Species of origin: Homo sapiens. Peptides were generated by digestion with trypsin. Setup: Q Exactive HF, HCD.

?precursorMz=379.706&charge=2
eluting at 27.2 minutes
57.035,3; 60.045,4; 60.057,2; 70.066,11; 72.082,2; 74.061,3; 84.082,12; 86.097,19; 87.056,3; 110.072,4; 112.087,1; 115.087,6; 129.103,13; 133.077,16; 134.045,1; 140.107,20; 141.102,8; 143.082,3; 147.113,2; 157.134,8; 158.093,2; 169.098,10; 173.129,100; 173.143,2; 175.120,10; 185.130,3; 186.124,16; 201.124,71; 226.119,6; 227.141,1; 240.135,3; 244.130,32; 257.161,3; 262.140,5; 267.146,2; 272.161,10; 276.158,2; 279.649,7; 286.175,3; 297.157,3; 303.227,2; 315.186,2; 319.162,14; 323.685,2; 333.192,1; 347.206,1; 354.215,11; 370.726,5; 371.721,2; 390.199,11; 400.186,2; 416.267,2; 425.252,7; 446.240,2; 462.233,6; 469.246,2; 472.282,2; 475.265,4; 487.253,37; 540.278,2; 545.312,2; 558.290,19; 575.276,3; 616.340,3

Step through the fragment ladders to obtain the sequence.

The precursor is at m/z 379.706, its charge is 2+, and its neutral mass is 757.397 Da.

Stepping through the y ions from the C-terminus, beginning from water plus a proton (19.018):
y1 134.045: +115.027 = D
y2 262.140: +128.095 = K
y3 319.162: +57.022 = G
y4 390.199: +71.037 = A
y5 487.253: +97.054 = P
y6 558.290: +71.037 = A
The whole peptide (MH+) lies 200.11 above the last y ion, matching perhaps L/I + S, or T + V (order unknown)

Reading from the N-terminal end, the b series starts at a proton (1.007):
b2 201.124: +200.117 = perhaps L/I + S, or T + V (order unknown)
b3 272.161: +71.037 = A

Putting the steps together: [200.117 Da]APAGKD. This is not a full sequence.

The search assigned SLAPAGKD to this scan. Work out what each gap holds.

200.117 = SL (calculated 200.116)
The peptide's calculated mass is 757.397 Da.

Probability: 0.99
Fragment ions:
a(1) 60.045
imm(P) 70.066
imm(K-NH3) 84.082
imm(L/I) 86.097
y(1) 134.045
internal-AP-CO 141.102
internal-LA-CO 157.134
internal-AP 169.098
a(2) 173.129
internal-LA 185.130
internal-GK 186.124
b(2) 201.124
internal-PAG 226.119
internal-APA 240.135
y(5)^2 244.130
internal-AGK 257.161
y(2) 262.140
b(3) 272.161
y(6)^2 279.649
internal-APAG 297.157
y(3) 319.162
internal-PAGK 354.215
y(4) 390.199
y(5)-H2O 469.246
y(5) 487.253
y(6)-H2O 540.278
y(6) 558.290